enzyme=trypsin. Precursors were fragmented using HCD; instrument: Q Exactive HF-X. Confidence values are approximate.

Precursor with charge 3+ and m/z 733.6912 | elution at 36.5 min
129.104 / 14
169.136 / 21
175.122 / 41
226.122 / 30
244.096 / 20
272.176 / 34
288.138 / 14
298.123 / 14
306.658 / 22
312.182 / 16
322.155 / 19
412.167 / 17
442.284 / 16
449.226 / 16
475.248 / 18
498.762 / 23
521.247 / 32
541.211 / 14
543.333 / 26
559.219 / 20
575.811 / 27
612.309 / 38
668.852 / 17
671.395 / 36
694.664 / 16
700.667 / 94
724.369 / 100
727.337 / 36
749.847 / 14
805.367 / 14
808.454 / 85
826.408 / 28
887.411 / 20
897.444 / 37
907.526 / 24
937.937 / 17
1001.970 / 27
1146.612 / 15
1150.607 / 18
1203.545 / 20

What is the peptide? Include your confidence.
{"VPGATFQDTNGDVAVDHYHR": "very high"}

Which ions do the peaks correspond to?
175.122  y1
312.182  y2
475.248  y3
612.309  y4
306.658  y4(2+)
727.337  y5
826.408  y6
897.444  y7
449.226  y7(2+)
498.762  y8(2+)
749.847  y13(2+)
887.411  y15(2+)
937.937  y16(2+)
1001.970  y18(2+)
700.667  y19(3+)
1203.545  b12
805.367  y14-17(2+)
169.136  a2
226.122  internal PGA
Looks chimeric with: EWNEVHQTGLPR (2+), giving y2 272.176, y4 442.284, y5 543.333, b4 559.219, y6 671.395, y7 808.454, y8 907.526, y10 1150.607